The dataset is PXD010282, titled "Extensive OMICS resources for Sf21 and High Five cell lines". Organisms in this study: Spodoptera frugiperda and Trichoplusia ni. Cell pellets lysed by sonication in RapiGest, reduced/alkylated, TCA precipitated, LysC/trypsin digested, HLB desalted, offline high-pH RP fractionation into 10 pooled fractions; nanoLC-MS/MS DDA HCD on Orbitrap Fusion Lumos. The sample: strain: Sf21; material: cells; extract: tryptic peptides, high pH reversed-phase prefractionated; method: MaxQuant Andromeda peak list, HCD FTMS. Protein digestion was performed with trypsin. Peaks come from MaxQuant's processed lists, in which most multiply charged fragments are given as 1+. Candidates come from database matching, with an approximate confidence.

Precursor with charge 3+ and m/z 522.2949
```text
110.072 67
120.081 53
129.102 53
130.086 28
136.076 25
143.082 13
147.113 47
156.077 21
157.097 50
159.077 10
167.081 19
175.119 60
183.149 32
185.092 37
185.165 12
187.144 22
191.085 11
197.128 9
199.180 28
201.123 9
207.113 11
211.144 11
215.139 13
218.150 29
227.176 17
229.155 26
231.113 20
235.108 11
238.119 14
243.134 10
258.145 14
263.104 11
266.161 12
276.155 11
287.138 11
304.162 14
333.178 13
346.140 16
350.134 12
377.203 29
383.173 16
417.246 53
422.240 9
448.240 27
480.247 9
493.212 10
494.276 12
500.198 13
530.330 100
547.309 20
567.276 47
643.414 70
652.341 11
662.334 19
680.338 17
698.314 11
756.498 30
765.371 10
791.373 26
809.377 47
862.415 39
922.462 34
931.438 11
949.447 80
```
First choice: HKIDDAELLLIER - high
Modified residues: none; Calculated mass: 1563.8621 Da; Precursor error: +0.5 ppm; Intensity explained: 35%; Bonds covered: 9 of 12; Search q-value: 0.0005; Residues the ladder does not order: H1-K2, I3-D4, D5-A6
Peak labels: y4 530.33, y5 643.41, imm(H) 110.07, y1 175.12, y3 417.25, b7 809.38, b8 922.46, y6 756.50, b7-H2O 791.37, b6 680.34, y2 304.16, b2 266.16, b4 494.28, a6 652.34, y2-NH3 287.14